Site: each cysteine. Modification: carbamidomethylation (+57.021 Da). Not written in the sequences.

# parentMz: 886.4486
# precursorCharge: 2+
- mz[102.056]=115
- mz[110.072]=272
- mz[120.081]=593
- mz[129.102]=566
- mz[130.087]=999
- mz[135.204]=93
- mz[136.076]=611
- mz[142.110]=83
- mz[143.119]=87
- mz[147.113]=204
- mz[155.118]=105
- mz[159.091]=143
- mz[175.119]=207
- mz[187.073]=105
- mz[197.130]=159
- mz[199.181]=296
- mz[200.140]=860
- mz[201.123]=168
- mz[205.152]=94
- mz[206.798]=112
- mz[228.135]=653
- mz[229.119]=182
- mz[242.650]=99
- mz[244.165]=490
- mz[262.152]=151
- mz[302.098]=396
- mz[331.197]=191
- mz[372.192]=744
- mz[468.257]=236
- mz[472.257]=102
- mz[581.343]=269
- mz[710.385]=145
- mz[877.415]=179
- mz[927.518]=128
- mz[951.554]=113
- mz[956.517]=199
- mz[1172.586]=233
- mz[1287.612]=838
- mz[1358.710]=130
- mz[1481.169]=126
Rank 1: [-17.0265]-QFLIDSEFVEIHSPK
How sure: secure, 99%
Mods: cyclisation to pyroglutamate on the N-terminus | Bonds covered: 10 of 14 | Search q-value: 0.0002 | Order taken from the database: Q1-L3, S6-E7, F8-V9
Fragment ions: Imm-E 102.056; Imm-H 110.072; Imm-F 120.081; y1-H2O 129.102; y1-NH3 130.087; y1 147.113; int. ID-CO 201.123; int. ID 229.119; y2 244.165; y3 331.197; b3 372.192; y4 468.257; y5 581.343; y6 710.385; y8 956.517; y10 1172.586; y11 1287.612

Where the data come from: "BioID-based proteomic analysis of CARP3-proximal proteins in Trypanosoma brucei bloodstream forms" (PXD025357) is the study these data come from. Sample origin: Trypanosoma brucei. The sample: material: cells; time: bloodstream form. The digest was prepared with trypsin. Spectrometer: Q Exactive. Peaks come from MaxQuant's processed lists, in which most multiply charged fragments are given as 1+.